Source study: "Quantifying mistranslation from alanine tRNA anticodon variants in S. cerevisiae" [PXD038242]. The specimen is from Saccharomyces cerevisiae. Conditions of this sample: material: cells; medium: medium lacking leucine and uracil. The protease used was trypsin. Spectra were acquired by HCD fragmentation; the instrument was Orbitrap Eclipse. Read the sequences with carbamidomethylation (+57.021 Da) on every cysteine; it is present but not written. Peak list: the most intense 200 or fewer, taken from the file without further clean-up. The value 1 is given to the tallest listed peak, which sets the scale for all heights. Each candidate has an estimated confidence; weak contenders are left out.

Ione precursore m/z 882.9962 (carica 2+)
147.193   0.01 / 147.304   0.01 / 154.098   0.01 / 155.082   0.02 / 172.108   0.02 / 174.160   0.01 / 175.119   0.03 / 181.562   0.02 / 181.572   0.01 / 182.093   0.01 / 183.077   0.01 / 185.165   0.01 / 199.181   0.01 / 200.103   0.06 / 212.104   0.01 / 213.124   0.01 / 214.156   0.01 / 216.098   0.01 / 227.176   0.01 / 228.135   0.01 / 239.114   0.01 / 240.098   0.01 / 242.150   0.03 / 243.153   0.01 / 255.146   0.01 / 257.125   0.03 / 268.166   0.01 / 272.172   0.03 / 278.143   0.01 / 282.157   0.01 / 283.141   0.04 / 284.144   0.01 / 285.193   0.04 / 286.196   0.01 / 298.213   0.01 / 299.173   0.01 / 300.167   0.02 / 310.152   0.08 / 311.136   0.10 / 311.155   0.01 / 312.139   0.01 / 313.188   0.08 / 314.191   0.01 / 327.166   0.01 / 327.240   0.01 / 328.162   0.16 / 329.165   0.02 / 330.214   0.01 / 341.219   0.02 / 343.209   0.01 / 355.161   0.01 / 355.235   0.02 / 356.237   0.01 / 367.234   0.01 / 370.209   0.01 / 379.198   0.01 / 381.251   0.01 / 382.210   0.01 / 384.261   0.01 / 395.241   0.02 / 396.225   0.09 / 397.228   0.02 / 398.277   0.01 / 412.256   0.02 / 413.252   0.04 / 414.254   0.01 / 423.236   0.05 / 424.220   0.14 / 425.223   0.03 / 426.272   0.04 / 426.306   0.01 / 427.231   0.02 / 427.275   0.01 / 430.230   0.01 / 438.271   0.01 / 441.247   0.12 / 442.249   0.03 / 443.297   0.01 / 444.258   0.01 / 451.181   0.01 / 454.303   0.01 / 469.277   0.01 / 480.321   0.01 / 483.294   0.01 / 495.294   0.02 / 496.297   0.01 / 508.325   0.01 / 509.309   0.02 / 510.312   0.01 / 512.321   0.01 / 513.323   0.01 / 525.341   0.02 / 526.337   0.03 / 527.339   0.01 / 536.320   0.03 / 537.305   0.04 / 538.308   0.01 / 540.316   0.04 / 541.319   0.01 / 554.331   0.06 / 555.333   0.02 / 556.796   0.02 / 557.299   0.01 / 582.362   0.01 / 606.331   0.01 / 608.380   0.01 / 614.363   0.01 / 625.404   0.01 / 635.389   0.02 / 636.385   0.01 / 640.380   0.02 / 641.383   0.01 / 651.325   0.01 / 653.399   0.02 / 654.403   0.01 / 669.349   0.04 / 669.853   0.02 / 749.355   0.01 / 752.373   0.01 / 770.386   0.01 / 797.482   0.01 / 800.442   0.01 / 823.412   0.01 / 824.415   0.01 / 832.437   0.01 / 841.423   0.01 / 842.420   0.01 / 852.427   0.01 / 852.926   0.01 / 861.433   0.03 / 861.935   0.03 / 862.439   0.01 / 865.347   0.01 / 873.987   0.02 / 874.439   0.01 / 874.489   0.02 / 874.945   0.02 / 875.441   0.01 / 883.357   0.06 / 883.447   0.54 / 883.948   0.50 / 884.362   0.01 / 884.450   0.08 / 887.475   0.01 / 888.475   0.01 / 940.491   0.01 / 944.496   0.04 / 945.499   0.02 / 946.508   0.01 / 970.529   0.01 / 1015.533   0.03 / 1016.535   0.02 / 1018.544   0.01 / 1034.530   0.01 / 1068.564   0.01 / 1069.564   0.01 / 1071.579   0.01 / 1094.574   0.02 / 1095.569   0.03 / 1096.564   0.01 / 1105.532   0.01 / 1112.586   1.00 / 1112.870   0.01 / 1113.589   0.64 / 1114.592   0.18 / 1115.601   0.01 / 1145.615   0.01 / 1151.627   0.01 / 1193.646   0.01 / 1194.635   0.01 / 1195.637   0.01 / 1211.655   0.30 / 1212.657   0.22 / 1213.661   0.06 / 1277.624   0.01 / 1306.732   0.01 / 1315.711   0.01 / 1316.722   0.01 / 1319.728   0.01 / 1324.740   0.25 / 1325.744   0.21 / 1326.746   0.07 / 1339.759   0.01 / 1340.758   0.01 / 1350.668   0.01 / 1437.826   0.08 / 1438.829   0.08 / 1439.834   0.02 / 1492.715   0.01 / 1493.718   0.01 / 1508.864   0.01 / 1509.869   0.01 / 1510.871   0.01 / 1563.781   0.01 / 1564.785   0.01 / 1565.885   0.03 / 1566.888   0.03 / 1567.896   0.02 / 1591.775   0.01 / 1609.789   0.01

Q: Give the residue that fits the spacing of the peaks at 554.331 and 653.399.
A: The observed gap, 99.068, agrees with the residue mass of valine (V), 99.068.

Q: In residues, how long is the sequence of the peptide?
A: 17 residues long.

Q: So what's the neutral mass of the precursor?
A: It is 1763.978 Da, since (m/z − 1.00728) × 2 gives that value.

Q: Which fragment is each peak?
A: 175.119 y1, 272.172 y2, 343.209 y3, 444.258 y4, 614.363 y5, 800.442 y6, 887.475 y7, 944.496 y8, 1015.533 y9, 1112.586 y10, 556.796 y10^2, 1211.655 y11, 606.331 y11^2, 1324.740 y12, 1437.826 y13, 1508.864 y14, 1565.885 y15, 200.103 b2, 257.125 b3, 328.162 b4, 441.247 b5, 554.331 b6, 653.399 b7, 1151.627 b12, 255.146 y2-NH3, 427.231 y4-NH3, 1094.574 y10-H2O, 1095.569 y10-NH3, 1193.646 y11-H2O, 1306.732 y12-H2O, 182.093 b2-H2O, 183.077 b2-NH3, 239.114 b3-H2O, 240.098 b3-NH3, 310.152 b4-H2O, 311.136 b4-NH3, 423.236 b5-H2O, 424.220 b5-NH3, 536.320 b6-H2O, 537.305 b6-NH3, 635.389 b7-H2O, 172.108 a2, 300.167 a4, 413.252 a5, 526.337 a6, 625.404 a7, 873.987 p-H2O^2, 199.181 internal II-CO, 216.098 internal AGS, 227.176 internal II, 242.150 internal GAI, 268.166 internal VPA, 298.213 internal AII, 313.188 internal AGAI, 355.235 internal GAII, 381.251 internal IVPA, 243.153 internal GAI iso1, 311.155 b4-H2O iso1, 312.139 b4-NH3 iso1, 314.191 internal AGAI iso1, 329.165 b4 iso1, 356.237 internal GAII iso1, 414.254 a5 iso1, 425.223 b5-NH3 iso1, 442.249 b5 iso1, 527.339 a6 iso1, 538.308 b6-NH3 iso1, 555.333 b6 iso1, 557.299 y10^2 iso1, 654.403 b7 iso1, 874.489 p-H2O^2 iso1, 888.475 y7 iso1, 945.499 y8 iso1, 946.508 y8 iso2, 1016.535 y9 iso1, 1096.564 y10-NH3 iso1, 1113.589 y10 iso1, 1114.592 y10 iso2, 1115.601 y10 iso3, 1212.657 y11 iso1, 1213.661 y11 iso2, 1325.744 y12 iso1, 1326.746 y12 iso2, 1438.829 y13 iso1, 1439.834 y13 iso2, 1509.869 y14 iso1, 1510.871 y14 iso2, 1566.888 y15 iso1, 1567.896 y15 iso2

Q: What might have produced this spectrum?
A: QAGAIIVPAGSWK[Acetyl]TAPR (confident)

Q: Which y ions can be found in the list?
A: y1, y2, y3, y4, y5, y6, y7, y8, y9, y10, y11, y12, y13, y14 and y15.

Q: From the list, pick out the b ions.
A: b2, b3, b4, b5, b6, b7 and b12.

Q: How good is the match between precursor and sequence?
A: Since the calculated m/z is 882.9914, the error works out to +5.4 ppm.